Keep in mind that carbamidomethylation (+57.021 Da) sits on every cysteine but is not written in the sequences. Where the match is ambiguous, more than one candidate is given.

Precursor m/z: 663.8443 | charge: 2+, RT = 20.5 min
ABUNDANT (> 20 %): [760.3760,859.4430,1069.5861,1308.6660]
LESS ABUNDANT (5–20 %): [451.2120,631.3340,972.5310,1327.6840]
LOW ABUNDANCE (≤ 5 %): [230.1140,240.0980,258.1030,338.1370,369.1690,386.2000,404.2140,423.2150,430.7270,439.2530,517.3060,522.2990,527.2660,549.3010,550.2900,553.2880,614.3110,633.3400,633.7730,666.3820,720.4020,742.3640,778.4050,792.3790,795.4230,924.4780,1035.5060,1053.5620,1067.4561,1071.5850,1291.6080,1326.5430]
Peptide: QEPLVENIEQK (0.99)
PTMs: none
Mass error: -6.5 ppm
Matched intensity: 62%
Cleavages seen: 7 of 10
Taxon: Periconia digitata
Termini: one end was not made by the enzyme
Order not fixed by the main ion series: Q1-E2, E9-K11
Explained peaks: 404.2140 is y3; 517.3060 is y4; 631.3340 is y5; 760.3760 is y6; 859.4430 is y7; 972.5310 is y8; 1069.5861 is y9; 258.1030 is b2; 386.2000 is y3-H2O; 614.3110 is y5-NH3; 742.3640 is y6-H2O; 240.0980 is b2-H2O; 338.1370 is b3-NH3; 451.2120 is b4-NH3; 549.3010 is b5-H2O; 550.2900 is b5-NH3; 792.3790 is b7-H2O; 1035.5060 is b9-NH3; 230.1140 is a2; 439.2530 is EPLV internal; 666.3820 is PLVENI internal

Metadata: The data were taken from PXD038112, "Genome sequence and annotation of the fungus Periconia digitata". Species of origin: Periconia digitata. Sample details: strain: Y3 (CNCM I-4278); material: mycelium. Protein digestion was performed with trypsin. MS/MS acquired on timsTOF Pro.